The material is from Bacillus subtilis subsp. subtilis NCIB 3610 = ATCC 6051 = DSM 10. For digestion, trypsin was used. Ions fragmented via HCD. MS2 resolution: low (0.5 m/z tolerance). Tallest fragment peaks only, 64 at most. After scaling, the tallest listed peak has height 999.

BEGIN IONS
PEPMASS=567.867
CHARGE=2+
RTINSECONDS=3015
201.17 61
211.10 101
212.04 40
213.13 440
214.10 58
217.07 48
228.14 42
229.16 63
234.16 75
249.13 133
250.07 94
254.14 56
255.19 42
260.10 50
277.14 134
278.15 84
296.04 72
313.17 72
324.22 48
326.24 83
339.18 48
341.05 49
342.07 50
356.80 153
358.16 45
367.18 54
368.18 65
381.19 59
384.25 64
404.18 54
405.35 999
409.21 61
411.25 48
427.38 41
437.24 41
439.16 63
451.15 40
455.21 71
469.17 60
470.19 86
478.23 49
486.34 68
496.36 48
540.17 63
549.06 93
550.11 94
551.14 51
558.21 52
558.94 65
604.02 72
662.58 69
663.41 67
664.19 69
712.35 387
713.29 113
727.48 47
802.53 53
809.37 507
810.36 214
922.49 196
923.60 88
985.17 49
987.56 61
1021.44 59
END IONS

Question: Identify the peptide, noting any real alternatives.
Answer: IVLPPELVVR (0.99)

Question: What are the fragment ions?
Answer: {"405.35": "y(7) 2+", "809.37": "y(7)", "213.13": "b(2)", "712.35": "y(6)", "810.36": "y(7) M+1", "922.49": "y(8)", "356.80": "y(6) 2+", "713.29": "y(6) M+1", "923.60": "y(8) M+1", "326.24": "b(3)", "486.34": "y(4)"}

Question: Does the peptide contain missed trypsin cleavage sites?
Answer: No.

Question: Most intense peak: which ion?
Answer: The ion y(7) 2+ gives the peak at m/z 405.35; it corresponds to the last 7 residues (PPELVVR), charge 2+.

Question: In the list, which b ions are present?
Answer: b2 and b3.